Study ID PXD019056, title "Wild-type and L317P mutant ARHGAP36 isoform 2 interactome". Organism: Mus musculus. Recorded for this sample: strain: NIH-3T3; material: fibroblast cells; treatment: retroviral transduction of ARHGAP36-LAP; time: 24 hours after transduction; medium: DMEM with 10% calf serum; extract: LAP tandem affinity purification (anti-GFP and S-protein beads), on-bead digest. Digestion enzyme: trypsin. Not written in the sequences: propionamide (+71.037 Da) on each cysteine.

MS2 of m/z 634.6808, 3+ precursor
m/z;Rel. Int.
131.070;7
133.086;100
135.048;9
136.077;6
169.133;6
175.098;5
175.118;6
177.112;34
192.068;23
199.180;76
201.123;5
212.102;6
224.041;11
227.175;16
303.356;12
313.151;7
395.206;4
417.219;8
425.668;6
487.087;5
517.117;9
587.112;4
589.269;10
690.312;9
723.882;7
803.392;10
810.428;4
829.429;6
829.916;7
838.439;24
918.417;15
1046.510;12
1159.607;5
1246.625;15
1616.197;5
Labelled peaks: y1 (175.118), y3 (417.219), y5 (589.269), y6 (690.312), y7 (803.392), y8 (918.417), y9 (1046.510), y10 (1159.607), y11 (1246.625), y13(2+) (723.882), y16(2+) (838.439), b2 (227.175), y16-18(2+) (829.429), y16-17(2+) (829.916), a2 (199.180), internal-TV (201.123)
Proposed peptide: LIGTATVSLKDLTGDQNR
Confidence: very high, 99%
Other candidates: none close
Formula: C80H140N24O29; Precursor mass error: -0.6 ppm; Share of listed intensity explained: 47%; Bonds covered: 11 of 17; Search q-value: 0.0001; From protein: Myoferlin (Myof, B9EK95); Position in protein: 80-97; Taxon: Mus musculus; Residues whose order the peaks leave open: G3-A5, T6-V7, G14-D15, Q16-N17